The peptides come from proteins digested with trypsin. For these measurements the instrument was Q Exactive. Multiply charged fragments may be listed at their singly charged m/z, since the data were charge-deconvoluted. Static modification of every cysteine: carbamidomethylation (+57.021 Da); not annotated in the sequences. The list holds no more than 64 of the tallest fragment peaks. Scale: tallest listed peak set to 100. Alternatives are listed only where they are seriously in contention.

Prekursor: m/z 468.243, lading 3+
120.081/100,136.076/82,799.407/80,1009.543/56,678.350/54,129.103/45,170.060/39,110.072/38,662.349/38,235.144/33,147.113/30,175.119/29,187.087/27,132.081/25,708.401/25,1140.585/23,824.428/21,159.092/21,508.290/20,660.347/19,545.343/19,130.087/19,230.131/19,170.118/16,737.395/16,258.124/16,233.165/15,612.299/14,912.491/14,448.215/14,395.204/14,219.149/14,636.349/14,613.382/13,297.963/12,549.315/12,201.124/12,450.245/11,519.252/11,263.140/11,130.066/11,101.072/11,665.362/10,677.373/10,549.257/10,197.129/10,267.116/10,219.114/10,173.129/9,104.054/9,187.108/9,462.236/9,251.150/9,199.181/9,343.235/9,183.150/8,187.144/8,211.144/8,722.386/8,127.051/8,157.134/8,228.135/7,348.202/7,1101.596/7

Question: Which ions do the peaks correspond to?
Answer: y(1) 175.12, y(4) 462.24, y(6) 662.35, y(7) 799.41, y(8) 912.49, y(9) 1009.54, y(10) 1140.59, b(2) 263.14, a(2) 235.14, int PLH 348.20, immonium M 104.05, immonium H 110.07, immonium Y 136.08

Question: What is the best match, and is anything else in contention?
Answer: VYMPLHLSESAR
Confidence: confident, 99%

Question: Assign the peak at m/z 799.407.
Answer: m/z 799.407 corresponds to y(7), i.e. the last 7 residues (HLSESAR), charge 1+.

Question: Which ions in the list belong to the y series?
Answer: y1, y4, y6, y7, y8, y9 and y10.

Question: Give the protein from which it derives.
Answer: Cleavage stimulation factor 50 kDa subunit (Tb10.61.0570, Q387U0), residues 120 to 131.